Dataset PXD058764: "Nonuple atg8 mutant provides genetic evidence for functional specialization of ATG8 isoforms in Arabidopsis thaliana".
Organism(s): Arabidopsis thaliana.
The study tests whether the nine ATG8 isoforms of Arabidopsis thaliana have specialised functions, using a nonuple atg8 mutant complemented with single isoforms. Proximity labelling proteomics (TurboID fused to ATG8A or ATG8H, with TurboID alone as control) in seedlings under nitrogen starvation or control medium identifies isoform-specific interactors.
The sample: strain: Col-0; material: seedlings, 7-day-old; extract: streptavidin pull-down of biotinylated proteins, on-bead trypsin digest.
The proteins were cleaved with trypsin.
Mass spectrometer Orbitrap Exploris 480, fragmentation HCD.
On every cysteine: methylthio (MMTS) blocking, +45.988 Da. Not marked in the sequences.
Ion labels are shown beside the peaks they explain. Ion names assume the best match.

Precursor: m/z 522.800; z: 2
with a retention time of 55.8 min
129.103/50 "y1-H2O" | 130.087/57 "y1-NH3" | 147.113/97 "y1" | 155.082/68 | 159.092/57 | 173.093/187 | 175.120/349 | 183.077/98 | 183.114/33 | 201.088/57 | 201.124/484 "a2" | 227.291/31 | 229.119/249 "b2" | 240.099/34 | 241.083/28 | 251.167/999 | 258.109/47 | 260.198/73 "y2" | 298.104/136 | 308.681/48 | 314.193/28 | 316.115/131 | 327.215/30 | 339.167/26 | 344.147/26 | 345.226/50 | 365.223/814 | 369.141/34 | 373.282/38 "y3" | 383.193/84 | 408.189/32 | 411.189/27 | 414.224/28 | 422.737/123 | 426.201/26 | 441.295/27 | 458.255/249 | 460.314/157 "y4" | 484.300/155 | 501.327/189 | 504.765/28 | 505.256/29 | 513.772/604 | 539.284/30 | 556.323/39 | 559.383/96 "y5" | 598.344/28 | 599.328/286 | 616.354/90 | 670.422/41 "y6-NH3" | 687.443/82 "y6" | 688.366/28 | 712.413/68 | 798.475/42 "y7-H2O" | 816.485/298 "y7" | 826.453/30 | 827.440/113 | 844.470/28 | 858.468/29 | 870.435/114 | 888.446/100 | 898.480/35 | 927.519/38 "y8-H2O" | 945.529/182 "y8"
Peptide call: VEEQVSLLK
Reliability: confident, 99%
PTMs: none; Molecular formula: C46H81N11O16; Monoisotopic mass: 1043.5863 Da; Order taken from the database: none